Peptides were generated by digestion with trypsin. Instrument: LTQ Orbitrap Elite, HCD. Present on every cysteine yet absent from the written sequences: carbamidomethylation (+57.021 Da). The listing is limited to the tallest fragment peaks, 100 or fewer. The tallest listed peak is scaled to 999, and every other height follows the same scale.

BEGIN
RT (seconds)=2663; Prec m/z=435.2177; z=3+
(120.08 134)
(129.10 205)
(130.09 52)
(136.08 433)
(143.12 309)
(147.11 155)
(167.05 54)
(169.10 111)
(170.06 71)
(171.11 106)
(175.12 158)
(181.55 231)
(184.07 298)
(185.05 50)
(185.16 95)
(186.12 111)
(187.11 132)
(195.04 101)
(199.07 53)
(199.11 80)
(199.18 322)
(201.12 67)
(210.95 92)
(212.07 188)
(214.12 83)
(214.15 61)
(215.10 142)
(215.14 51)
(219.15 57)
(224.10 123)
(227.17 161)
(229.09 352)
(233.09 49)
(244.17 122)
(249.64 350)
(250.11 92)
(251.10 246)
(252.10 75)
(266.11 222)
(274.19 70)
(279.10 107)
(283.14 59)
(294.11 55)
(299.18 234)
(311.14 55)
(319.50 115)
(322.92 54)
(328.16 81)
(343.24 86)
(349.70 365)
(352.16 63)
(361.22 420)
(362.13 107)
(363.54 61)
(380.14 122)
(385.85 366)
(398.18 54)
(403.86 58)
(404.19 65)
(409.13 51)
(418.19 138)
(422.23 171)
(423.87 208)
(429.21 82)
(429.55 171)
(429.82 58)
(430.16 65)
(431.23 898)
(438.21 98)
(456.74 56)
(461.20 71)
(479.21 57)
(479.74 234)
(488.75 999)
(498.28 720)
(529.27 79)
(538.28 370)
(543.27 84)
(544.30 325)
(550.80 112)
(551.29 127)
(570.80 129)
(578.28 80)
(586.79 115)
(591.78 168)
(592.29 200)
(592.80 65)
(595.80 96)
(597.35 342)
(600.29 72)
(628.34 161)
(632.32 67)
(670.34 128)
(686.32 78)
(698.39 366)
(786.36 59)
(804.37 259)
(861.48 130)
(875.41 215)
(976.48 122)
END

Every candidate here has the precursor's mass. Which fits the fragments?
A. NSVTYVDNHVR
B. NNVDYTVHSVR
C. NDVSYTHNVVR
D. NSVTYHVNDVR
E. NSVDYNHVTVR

(B)
b and y ions matched: 2 for A, 15 for B, 2 for C, 2 for D and 2 for E.

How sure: almost certain
Explained peaks:
136.08: Imm-Y
169.10: SV-H2O internal
175.12: y1
186.12: NV-CO internal
187.11: SV internal
201.12: TV internal
212.07: b2-NH3
214.12: NV internal
215.10: VD internal
229.09: b2
249.64: y4 2+
251.10: DY-CO internal
274.19: y2
279.10: DY internal
299.18: y5 2+
311.14: b3-NH3
328.16: b3
349.70: y6 2+
361.22: y3
362.13: DYT-H2O internal
380.14: DYT internal
422.23: y7-H2O 2+
431.23: y7 2+
479.21: VDYT internal
479.74: y8-H2O 2+
488.75: y8 2+
498.28: y4
529.27: y9-H2O 2+
538.28: y9 2+
586.79: y10-NH3 2+
597.35: y5
698.39: y6
976.48: y8